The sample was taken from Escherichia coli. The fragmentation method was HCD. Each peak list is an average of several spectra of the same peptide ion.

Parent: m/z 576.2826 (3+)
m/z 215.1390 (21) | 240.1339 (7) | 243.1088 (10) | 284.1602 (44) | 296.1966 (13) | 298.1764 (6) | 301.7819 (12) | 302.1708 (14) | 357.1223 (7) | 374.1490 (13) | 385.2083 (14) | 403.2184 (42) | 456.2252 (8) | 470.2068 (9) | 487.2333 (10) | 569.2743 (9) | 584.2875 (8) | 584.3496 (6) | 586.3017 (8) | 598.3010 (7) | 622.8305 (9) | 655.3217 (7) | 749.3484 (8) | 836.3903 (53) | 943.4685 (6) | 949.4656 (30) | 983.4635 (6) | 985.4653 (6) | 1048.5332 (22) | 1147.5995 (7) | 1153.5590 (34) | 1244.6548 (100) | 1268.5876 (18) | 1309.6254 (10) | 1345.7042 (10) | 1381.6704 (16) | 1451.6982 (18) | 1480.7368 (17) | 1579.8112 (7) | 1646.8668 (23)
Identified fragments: {"215.1390": "internal TL", "284.1602": "b3-H2O", "296.1966": "internal PVV", "302.1708": "b3", "385.2083": "b4-H3PO4", "622.8305": "y11++", "749.3484": "y6", "949.4656": "y8", "1048.5332": "y9", "1147.5995": "y10", "1244.6548": "y11"}
Match: STLT[Phospho]PVVISNMDEIK (35%); or S[Phospho]TLTPVVISNMDEIK (35%); or ST[Phospho]LTPVVISNMDEIK (30%)
The fragments leave the site open.